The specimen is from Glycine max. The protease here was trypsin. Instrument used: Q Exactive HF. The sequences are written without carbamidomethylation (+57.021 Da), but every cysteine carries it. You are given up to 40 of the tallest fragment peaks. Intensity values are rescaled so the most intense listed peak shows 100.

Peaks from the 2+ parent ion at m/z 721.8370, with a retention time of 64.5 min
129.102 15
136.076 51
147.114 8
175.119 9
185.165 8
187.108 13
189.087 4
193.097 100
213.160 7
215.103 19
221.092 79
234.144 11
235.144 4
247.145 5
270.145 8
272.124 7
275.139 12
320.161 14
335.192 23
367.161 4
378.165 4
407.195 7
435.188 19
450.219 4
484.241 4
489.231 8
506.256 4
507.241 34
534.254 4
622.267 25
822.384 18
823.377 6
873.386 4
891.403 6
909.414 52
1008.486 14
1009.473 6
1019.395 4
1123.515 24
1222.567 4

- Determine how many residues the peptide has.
  Its length is 14 residues.

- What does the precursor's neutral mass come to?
  Neutral mass = 2 × (m/z − 1.00728) = 1441.659 Da.

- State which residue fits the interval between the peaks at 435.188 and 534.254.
  The separation is 99.066, consistent with valine (V) at residue mass 99.068.

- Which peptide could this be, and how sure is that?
  GYVDVSTVDGDTSK [firm]

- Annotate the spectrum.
  y1-18 at 129.102 | imm. Y at 136.076 | y1 at 147.114 | int VS at 187.108 | int ST at 189.087 | a2 at 193.097 | int VD at 215.103 | b2 at 221.092 | y2 at 234.144 | int VDG at 272.124 | b3 at 320.161 | y3 at 335.192 | int YVD at 378.165 | a4 at 407.195 | b4 at 435.188 | y4 at 450.219 | y5-18 at 489.231 | y5 at 507.241 | b5 at 534.254 | y6 at 622.267 | y8 at 822.384 | y9-18 at 891.403 | y9 at 909.414 | y10 at 1008.486 | y11 at 1123.515 | y12 at 1222.567

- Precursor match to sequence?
  The theoretical m/z is 721.8359, which gives an error of +1.5 ppm.

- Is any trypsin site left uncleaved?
  None present.

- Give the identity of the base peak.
  The signal at m/z 193.097 corresponds to a2, namely the first 2 residues (GY), charge 1+, minus CO.

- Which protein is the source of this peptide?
  Glyoxylate/succinic semialdehyde reductase 2, chloroplastic (LOC100781928, K7M3M7), residues 128 to 141; it is shared, with other genes numbering 1.